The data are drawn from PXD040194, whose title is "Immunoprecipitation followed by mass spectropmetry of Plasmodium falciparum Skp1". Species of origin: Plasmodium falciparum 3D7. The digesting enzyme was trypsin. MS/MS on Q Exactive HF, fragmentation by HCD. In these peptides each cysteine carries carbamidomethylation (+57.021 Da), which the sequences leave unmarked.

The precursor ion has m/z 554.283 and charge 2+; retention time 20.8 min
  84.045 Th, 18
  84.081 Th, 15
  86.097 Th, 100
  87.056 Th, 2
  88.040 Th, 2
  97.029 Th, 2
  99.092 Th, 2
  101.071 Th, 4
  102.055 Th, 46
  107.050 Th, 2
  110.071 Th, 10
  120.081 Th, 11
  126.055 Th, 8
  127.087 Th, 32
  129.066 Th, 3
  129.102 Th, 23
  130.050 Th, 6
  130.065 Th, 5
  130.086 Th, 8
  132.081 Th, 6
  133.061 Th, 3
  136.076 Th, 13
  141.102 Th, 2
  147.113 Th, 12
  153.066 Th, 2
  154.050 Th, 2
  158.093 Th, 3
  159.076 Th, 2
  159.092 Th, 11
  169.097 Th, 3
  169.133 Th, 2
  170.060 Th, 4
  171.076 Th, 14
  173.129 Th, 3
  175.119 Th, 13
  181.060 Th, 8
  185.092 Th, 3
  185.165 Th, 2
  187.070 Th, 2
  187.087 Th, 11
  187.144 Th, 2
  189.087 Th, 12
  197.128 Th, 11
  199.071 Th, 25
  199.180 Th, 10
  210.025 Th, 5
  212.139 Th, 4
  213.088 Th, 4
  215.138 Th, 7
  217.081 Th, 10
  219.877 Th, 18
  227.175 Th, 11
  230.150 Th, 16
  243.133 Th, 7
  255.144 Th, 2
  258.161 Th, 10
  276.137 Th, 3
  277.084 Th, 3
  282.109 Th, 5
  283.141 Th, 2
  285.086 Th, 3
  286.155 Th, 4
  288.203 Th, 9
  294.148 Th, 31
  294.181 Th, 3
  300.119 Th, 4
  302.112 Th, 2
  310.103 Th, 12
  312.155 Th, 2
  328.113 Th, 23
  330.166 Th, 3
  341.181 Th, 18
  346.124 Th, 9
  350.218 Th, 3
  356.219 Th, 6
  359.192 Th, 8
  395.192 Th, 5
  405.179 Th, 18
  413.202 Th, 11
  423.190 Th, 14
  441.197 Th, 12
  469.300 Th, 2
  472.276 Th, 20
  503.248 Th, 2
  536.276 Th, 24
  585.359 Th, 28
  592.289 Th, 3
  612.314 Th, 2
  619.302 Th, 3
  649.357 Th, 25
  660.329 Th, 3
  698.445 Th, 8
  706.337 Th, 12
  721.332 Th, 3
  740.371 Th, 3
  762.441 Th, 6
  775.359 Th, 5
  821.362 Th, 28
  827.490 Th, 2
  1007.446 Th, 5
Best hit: ESEILLEM[Oxidation]K [firm]
Share of listed intensity explained: 54%; Bond coverage: 7 of 8; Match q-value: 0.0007; From protein: DNA damage-inducible protein 1, putative (PF3D7_1409300, Q8IM03); Organism: Plasmodium falciparum
Interpreted peaks: imm E-H2O (84.05), imm K-NH3 (84.08), imm L/I (86.10), a1+ (102.06), y1-H2O+ (129.10), y1-NH3+ (130.09), y1+ (147.11), a2+ (189.09), b2-H2O+ (199.07), b2+ (217.08), y2-CH4SO+ (230.15), y2-H2O+ (276.14), y2+ (294.15), SEI-H2O internal (312.16), b3-H2O+ (328.11), SEI internal (330.17), b3+ (346.12), EIL internal (356.22), y3-CH4SO+ (359.19), y3-H2O+ (405.18), y3+ (423.19), b4-H2O+ (441.20), EILL internal (469.30), y4-CH4SO+ (472.28), LLEM[Oxidation] internal (503.25), y4+ (536.28), y5-CH4SO+ (585.36), y5+ (649.36), y6-CH4SO+ (698.45), y6+ (762.44), y7-CH4SO+ (827.49)